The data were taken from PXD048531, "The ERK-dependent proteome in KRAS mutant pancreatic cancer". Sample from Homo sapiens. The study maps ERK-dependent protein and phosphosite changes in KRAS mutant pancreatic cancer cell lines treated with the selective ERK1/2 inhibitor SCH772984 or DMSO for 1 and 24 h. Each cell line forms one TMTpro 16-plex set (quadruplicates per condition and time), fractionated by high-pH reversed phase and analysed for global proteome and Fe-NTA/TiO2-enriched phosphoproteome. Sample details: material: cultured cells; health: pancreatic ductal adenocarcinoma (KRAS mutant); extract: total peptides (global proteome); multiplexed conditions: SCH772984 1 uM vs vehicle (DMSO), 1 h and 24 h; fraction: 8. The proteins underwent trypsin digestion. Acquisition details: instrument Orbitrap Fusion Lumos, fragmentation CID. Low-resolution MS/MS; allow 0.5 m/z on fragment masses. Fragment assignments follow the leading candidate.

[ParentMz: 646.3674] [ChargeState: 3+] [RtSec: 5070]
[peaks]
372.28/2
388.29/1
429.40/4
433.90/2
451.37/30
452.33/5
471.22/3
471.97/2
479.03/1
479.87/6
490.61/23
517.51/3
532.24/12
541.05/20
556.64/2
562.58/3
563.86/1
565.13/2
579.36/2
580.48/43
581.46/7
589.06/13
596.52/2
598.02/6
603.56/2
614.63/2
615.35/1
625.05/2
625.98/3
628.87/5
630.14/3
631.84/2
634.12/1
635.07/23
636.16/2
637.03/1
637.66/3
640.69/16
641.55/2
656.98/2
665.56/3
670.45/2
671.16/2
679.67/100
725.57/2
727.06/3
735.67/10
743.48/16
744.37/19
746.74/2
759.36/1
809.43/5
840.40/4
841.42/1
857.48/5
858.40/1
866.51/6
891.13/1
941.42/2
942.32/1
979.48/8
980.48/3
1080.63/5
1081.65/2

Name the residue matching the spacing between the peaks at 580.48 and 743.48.
Gap 163.00: tyrosine (Y), residue mass 163.06.

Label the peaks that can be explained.
y1+ +K(tmtpro): 451.37
y2+ +E: 580.48
y3+ +Y: 743.48
y3++: 372.28
y4+ +N: 857.48
y4++: 429.40
y5++ +T: 479.87
b2+ +(tmtpro)-VI: 517.51
b4+ +YE: 809.43
b5+ +G: 866.51
b5++: 433.90
b6+ +L: 979.48
b6++: 490.61
b7+ +T: 1080.63
b7++: 541.05
b8++ +N: 598.02
b9++ +Y: 679.67
b10++ +E: 744.37
b8-H2O++: 589.06
b9-H2O++: 670.45
precursor-H2O+++: 640.69
y1+ isotope: 452.33
y2+ isotope: 581.46
y4+ isotope: 858.40
b6+ isotope: 980.48
b7+ isotope: 1081.65

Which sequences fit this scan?
(tmtpro)-VIYEGLTNYEK(tmtpro)
Estimated probability: 0.99

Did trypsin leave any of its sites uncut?
No missed cleavages.